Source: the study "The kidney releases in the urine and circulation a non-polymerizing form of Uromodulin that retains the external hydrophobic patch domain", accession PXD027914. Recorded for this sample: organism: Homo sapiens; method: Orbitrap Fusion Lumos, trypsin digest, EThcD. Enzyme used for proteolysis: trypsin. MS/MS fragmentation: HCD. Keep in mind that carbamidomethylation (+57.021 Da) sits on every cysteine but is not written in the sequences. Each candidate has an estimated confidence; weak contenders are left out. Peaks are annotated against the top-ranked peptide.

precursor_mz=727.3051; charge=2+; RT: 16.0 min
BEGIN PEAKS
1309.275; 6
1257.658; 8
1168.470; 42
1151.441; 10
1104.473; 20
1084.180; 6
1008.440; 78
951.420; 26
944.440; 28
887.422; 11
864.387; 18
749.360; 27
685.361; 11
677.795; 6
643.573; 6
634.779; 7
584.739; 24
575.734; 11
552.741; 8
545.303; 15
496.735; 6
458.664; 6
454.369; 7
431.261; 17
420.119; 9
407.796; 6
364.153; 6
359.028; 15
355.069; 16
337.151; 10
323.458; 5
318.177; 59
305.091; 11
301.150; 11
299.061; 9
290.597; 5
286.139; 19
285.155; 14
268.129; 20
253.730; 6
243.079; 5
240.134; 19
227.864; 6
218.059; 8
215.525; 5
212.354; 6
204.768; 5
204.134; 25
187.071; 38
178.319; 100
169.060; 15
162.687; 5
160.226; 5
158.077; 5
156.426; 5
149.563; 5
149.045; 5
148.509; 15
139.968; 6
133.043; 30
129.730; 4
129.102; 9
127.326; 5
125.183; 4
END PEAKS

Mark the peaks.
129.102 is y1-H2O | 133.043 is Imm-C(cam) | 169.060 is b2-H2O | 187.071 is b2 | 204.134 is y2 | 218.059 is int(CG) | 268.129 is b3-H2O | 285.155 is int(ING) | 286.139 is b3 | 301.150 is y3-NH3 | 305.091 is int(CGS) | 318.177 is y3 | 420.119 is int(CGSD) | 431.261 is y4 | 545.303 is y5 | 552.741 is y11-CH4SO^2 | 575.734 is y11-H2O^2 | 584.739 is y11^2 | 685.361 is y7-CH4SO | 749.360 is y7 | 864.387 is y8 | 887.422 is y9-CH4SO | 944.440 is y10-CH4SO | 951.420 is y9 | 1008.440 is y10 | 1104.473 is y11-CH4SO | 1151.441 is y11-NH3 | 1168.470 is y11

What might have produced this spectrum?
EGVCGSDGM(+15.99)NINGK, probability 99%